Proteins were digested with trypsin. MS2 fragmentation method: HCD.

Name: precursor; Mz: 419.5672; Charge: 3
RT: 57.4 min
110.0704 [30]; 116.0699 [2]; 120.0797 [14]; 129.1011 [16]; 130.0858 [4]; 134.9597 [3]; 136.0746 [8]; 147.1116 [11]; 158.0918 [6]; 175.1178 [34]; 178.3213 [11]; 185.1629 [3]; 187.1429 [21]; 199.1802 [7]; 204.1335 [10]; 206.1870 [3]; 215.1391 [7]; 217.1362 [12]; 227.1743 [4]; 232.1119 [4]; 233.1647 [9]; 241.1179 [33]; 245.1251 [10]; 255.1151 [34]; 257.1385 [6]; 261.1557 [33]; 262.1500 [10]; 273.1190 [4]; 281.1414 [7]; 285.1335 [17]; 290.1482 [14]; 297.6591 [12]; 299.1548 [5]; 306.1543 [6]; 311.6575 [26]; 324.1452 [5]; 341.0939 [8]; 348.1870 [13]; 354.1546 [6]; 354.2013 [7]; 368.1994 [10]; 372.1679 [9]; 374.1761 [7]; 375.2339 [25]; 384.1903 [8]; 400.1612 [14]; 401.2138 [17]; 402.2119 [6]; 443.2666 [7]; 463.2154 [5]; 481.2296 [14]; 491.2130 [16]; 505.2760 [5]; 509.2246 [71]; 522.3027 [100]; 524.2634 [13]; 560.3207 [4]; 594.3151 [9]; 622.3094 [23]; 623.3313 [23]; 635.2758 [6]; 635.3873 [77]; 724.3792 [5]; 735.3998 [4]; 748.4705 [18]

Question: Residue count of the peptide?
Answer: 10 residues in total.

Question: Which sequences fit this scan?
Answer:
#1 HFSHLLFLSR	99%

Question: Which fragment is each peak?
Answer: y(1) (175.1178), y(2) (262.1500), y(3) (375.2339), y(4) (522.3027), y(5) (635.3873), y(6) (748.4705), y(7)++ (443.2666), y(9)++ (560.3207), b(2) (285.1335), b(3) (372.1679), b(4) (509.2246), b(4)++ (255.1151), b(5) (622.3094), b(5)++ (311.6575), b(6) (735.3998), b(6)++ (368.1994), y(1)-NH3 (158.0918), y(2)-NH3 (245.1251), y(4)-NH3 (505.2760), b(3)-H2O (354.1546), b(4)-H2O (491.2130), a(2) (257.1385), a(4) (481.2296), a(5) (594.3151), internal-LL-CO (199.1802), internal-LL (227.1743), imm(H) (110.0704), imm(F) (120.0797)

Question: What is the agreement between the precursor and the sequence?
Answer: Calculated m/z 419.5681 implies an error of -2.2 ppm.

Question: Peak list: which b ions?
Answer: b2, b3, b4, b5 and b6.